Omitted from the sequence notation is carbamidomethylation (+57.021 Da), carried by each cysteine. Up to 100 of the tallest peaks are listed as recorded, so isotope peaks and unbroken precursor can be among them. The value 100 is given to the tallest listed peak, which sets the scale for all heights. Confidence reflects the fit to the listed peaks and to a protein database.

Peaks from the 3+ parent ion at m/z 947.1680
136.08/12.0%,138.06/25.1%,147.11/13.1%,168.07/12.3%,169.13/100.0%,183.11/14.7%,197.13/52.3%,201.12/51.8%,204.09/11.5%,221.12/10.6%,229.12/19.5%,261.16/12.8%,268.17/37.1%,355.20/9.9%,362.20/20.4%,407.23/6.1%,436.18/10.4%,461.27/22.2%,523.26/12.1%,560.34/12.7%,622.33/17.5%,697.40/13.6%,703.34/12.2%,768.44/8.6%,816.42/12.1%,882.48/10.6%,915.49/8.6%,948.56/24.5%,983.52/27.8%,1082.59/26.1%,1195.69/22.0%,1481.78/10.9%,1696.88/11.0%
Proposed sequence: EVPVASGSGFIVSEDGLIVTNAHVVTNK
Certainty: 0.90
Modifications: none
Formula: C125H203N33O42
Theoretical neutral mass: 2838.4763 Da
Organism: Equus caballus
Neutral mass: 2838.482 Da
Ion assignments: 169.13 int(VP-CO), 197.13 int(VP), 201.12 a(2), 268.17 int(PVA), 983.52 y(9), 1082.59 y(10), 461.27 y(4), 1195.69 y(11), 362.20 y(3), 229.12 b(2), 697.40 y(6), 147.11 y(1), 261.16 y(2), 560.34 y(5), 1696.88 y(16), 882.48 y(8), 355.20 int(PVAS), 768.44 y(7), 407.23 b(4)-H2O

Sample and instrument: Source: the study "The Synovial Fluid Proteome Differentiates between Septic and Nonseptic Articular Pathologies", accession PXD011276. Sample from Equus caballus. Experimental condition: material: synovial fluid; health: osteochondrosis; extract: ProteoMiner low-abundance protein enrichment, on-bead tryptic digest. Enzyme used for proteolysis: trypsin. Mass spectrometer: Q Exactive.